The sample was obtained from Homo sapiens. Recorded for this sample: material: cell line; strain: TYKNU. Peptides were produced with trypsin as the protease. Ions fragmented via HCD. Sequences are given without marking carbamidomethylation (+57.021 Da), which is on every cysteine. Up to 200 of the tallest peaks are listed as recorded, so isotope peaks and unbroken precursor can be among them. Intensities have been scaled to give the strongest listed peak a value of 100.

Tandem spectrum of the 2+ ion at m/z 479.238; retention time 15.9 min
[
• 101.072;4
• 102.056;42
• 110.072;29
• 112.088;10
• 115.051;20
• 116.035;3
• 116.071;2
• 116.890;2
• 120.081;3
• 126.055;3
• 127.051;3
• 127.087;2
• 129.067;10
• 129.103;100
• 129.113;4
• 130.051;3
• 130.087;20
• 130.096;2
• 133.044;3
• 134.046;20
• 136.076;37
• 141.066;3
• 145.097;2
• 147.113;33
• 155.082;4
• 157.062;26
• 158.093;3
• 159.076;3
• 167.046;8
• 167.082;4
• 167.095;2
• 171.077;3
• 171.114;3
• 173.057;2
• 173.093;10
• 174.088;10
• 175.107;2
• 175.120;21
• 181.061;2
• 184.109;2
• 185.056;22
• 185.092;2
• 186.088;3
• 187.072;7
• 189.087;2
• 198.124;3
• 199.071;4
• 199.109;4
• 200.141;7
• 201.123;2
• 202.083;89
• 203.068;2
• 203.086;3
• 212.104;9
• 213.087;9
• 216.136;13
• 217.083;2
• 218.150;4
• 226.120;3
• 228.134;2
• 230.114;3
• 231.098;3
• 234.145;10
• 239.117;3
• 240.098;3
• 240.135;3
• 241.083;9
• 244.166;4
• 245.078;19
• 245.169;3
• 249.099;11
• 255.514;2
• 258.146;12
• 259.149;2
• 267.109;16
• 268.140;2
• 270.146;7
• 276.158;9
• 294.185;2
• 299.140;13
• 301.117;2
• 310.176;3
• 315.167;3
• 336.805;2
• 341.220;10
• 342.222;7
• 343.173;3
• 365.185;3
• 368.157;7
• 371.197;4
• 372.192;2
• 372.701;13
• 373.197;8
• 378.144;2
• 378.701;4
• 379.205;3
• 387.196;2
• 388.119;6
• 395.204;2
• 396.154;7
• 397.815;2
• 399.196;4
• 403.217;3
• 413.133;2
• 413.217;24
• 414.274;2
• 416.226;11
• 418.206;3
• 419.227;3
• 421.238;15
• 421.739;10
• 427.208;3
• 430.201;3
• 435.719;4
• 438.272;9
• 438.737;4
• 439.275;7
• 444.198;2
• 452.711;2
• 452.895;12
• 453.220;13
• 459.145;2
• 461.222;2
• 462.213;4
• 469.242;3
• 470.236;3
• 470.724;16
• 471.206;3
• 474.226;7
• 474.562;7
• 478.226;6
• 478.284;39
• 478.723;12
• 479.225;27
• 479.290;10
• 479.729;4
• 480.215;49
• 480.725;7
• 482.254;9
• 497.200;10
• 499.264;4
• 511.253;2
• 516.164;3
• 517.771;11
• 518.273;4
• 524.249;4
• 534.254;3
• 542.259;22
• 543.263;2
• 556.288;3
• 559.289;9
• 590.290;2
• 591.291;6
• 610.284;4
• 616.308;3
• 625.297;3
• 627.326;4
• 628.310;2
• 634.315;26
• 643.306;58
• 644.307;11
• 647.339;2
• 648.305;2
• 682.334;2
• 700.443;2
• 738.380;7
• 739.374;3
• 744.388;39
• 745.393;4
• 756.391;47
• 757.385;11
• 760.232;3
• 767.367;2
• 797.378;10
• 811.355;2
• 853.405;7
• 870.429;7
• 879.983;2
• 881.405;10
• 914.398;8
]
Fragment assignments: 147.113 (y1 +K); 276.158 (y2 +E); 413.217 (y3 +H); 542.259 (y4 +E); 643.306 (y5 +T); 756.391 (y6 +L); 378.701 (y6 2+); 870.429 (y7 +N); 435.719 (y7 2+); 202.083 (b2 +SN); 315.167 (b3 +L); 811.355 (b7); 129.103 (y1-H2O); 130.087 (y1-NH3); 258.146 (y2-H2O); 395.204 (y3-H2O); 524.249 (y4-H2O); 625.297 (y5-H2O); 738.380 (y6-H2O); 853.405 (y7-NH3); 427.208 (y7-NH3 2+); 185.056 (b2-NH3); 174.088 (a2); 470.236 (precursor-H2O 2+); 470.724 (precursor-NH3 2+); 368.157 (internal TEH); 378.144 (internal EHE-H2O); 396.154 (internal EHE); 497.200 (internal TEHE); 102.056 (E immonium); 110.072 (H immonium); 203.086 (b2 13C); 259.149 (y2-H2O 13C); 379.205 (y6 2+ 13C); 543.263 (y4 13C); 644.307 (y5 13C)
Call: SNLTEHEK
Assignment confidence: 99%
Close rivals: none in contention
Residues the ladder does not order: none